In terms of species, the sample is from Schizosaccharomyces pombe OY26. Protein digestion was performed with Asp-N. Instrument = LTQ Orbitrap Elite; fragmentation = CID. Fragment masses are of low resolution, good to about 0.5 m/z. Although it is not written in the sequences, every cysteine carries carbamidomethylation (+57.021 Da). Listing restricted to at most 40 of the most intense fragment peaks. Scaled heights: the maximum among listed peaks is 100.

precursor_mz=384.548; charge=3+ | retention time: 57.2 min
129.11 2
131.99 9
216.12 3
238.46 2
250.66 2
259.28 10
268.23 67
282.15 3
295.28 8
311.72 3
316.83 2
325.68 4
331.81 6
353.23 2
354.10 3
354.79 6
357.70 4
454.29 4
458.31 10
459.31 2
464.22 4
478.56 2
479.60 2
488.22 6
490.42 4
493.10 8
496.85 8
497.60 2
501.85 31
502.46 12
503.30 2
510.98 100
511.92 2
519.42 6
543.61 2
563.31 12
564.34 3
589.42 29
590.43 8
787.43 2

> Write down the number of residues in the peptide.
Residue count: 10.

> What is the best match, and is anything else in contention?
1) DGKYVSKELI (prob. 99%)

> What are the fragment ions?
131.99 = y_1 | 282.15 = b_5^2+ | 295.28 = y_5^2+ | 325.68 = b_6^2+ | 454.29 = b_8^2+ | 464.22 = b_4 | 490.42 = y_8^2+ | 501.85 = b_9-H2O^2+ | 502.46 = y_4 | 503.30 = y_4 13C | 510.98 = b_9^2+ | 563.31 = b_5 | 564.34 = b_5 13C | 589.42 = y_5 | 590.43 = y_5 13C